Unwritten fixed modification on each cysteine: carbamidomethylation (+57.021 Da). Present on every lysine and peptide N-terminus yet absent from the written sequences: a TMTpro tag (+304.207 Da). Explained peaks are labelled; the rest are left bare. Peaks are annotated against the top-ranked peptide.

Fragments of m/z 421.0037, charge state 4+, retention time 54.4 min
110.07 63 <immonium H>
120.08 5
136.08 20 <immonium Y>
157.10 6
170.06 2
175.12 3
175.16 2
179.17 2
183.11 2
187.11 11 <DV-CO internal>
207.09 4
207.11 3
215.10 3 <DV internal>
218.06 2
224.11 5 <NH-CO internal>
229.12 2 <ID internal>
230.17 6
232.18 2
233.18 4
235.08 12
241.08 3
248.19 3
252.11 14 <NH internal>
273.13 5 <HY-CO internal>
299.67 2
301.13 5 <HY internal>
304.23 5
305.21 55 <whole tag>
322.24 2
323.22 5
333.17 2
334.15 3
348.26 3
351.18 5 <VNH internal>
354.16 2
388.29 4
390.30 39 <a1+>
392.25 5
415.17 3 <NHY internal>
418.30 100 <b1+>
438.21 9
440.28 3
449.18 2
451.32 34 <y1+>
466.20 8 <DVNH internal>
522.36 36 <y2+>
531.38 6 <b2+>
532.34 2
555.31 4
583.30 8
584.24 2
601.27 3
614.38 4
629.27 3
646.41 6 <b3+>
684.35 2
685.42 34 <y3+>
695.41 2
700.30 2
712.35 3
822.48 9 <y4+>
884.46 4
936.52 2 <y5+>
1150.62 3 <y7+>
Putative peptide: LIDVNHYAK
Estimated confidence: 99%
Mods: only the fixed ones | Cleavages seen: 8 of 8 | Observed mass: 1679.986 Da | Residues whose order the peaks leave open: none

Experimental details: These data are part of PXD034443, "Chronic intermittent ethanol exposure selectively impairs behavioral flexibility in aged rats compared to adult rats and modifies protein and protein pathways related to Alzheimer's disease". The biological source of the sample is Rattus norvegicus. Recorded for this sample: material: hippocampus; time: aged (70 weeks old at start); tmt mix: ethanol gavage and water gavage rats; fraction: 12. Proteins were proteolysed with trypsin. Run on Q Exactive HF.